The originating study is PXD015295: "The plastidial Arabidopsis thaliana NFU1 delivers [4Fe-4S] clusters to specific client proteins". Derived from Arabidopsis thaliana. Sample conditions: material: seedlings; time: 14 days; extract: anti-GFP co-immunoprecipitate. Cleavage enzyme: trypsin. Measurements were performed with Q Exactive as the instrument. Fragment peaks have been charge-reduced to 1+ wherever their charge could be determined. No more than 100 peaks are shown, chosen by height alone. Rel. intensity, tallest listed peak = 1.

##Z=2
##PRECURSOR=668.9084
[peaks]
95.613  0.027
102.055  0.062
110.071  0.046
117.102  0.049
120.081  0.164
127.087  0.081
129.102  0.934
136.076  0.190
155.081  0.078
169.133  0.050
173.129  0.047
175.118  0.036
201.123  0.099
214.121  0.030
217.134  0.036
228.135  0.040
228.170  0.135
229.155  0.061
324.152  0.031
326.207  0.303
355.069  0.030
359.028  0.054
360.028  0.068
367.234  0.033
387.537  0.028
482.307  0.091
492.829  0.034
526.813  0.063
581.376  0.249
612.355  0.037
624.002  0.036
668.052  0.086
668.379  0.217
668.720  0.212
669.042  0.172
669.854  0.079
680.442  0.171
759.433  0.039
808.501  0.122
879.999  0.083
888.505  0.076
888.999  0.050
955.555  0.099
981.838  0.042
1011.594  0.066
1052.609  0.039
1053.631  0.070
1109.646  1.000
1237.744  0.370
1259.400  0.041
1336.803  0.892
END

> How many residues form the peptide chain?
The peptide has 12 residues.

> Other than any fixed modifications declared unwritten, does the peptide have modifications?
None to report.

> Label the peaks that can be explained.
1109.646 [y10] | 1336.803 [p] | 1237.744 [y11] | 326.207 [y3] | 581.376 [y5] | 680.442 [y6] | 120.081 [imm F] | 228.170 [b2] | 808.501 [y7] | 482.307 [y4] | 127.087 [internal GP-CO] | 155.081 [internal GP] | 1011.594 [b9] | 526.813 [y9 2+] | 229.155 [y2] | 228.135 [internal QV] | 1052.609 [y9]

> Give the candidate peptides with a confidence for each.
VKGPFQVVRPPL
Certainty: almost certain